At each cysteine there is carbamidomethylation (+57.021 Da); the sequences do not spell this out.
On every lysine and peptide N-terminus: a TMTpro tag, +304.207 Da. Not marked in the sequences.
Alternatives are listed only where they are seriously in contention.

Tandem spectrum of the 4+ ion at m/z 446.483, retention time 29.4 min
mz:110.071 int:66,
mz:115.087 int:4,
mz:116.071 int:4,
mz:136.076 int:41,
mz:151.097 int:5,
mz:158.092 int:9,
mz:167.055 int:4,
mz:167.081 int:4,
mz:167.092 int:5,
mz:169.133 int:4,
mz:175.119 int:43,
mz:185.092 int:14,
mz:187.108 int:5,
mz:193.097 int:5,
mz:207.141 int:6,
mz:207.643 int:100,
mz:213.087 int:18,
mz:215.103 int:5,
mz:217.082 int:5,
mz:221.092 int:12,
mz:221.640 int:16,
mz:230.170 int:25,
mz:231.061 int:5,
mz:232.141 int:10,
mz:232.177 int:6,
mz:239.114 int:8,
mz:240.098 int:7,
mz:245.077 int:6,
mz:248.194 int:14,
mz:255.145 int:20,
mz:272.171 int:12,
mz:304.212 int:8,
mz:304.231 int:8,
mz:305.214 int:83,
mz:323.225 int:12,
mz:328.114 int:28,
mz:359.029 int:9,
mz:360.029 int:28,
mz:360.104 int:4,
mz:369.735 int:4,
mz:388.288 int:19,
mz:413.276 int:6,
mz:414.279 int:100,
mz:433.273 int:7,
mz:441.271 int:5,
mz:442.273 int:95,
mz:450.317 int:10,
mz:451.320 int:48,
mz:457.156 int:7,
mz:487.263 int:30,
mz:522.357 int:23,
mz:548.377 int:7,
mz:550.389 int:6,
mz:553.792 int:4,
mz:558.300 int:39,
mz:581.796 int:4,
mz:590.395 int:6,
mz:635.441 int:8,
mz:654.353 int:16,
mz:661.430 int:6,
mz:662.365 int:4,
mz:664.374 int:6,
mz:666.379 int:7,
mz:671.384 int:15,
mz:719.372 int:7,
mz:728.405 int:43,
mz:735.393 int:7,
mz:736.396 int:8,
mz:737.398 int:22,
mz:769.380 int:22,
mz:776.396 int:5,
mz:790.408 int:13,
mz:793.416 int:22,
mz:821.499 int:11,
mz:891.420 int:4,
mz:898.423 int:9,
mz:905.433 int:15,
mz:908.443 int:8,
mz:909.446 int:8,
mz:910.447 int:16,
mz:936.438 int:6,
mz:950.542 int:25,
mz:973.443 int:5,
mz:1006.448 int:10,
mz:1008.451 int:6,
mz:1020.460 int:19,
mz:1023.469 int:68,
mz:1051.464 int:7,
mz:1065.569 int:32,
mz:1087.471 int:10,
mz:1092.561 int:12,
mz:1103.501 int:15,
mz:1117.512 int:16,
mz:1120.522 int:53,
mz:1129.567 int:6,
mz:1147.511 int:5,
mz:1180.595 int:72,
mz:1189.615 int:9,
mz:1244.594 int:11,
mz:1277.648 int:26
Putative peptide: HPDDEM[Oxidation]MKR [likely]; HPDDEMM[Oxidation]KR [unlikely]
Protein's organism: Mus musculus
Ion assignments under the best match:
110.071,imm(H)
158.092,y1-NH3
175.119,y1
221.640,b1²⁺
304.212,y2²⁺
305.214,intact tag
328.114,internal-PDD
360.104,internal-DDE
369.735,y3²⁺
414.279,a1
442.273,b1
457.156,internal-PDDE
590.395,y2-NH3
654.353,b3
769.380,b4
821.499,y4-CH4SO
898.423,b5
950.542,y5-CH4SO
1065.569,y6-CH4SO
1129.567,y6
1180.595,y7-CH4SO
1244.594,y7
1277.648,y8-CH4SO

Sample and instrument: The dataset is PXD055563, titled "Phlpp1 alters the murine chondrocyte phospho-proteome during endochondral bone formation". This sample is of Mus musculus origin. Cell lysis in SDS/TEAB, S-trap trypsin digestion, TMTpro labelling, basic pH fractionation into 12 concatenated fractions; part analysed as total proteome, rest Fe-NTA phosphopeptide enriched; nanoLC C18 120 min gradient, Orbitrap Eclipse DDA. Sample details: material: chondrocytes; extract: total protein (unenriched); fraction: 07. Protease: trypsin.